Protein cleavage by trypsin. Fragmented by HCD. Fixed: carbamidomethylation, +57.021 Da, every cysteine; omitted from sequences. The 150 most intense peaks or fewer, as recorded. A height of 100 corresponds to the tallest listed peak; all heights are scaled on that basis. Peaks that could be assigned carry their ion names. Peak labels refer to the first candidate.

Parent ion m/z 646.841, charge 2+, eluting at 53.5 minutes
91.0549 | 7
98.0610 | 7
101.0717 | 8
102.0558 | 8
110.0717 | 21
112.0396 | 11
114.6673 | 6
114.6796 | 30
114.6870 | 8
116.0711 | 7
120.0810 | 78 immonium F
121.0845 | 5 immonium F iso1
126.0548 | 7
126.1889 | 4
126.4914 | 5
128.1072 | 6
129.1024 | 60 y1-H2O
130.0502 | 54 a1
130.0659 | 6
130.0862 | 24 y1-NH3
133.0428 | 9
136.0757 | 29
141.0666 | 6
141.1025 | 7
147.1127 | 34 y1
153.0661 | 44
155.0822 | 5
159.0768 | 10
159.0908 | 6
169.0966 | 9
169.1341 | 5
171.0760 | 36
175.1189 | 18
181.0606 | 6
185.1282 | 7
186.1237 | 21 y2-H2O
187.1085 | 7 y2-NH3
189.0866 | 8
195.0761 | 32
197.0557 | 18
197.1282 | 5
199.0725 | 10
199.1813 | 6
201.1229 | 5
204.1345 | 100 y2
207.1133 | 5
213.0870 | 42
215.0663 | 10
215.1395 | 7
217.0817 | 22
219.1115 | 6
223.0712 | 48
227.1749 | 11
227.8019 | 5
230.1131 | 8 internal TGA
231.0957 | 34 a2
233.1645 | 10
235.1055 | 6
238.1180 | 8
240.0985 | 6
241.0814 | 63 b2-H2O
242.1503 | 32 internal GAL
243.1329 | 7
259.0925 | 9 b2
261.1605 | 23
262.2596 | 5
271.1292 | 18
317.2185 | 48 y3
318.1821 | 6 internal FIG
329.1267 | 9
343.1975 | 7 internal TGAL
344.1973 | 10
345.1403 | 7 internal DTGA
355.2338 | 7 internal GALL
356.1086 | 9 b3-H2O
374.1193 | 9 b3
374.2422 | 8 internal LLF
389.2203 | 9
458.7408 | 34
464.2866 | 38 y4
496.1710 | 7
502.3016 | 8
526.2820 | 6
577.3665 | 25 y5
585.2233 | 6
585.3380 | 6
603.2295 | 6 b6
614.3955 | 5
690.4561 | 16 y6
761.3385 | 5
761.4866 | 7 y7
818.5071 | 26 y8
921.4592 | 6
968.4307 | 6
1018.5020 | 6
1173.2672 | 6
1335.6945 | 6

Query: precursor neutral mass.
Take the m/z, subtract 1.00728, multiply what remains by 2, and you get 1291.667 Da.

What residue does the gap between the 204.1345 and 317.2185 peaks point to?
The gap amounts to 113.0840; the matching residue is leucine or isoleucine (L/I) at residue mass 113.0841.

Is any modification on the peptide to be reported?
Yes, this peptide has acetylation on the N-terminus.

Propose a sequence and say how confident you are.
(+42.01)-DTDTGALLFIGK
Match probability: 0.99
Also possible: none

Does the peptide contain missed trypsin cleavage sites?
No, none.

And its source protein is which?
Pigment epithelium-derived factor (SERPINF1, P36955), residues 400 to 411.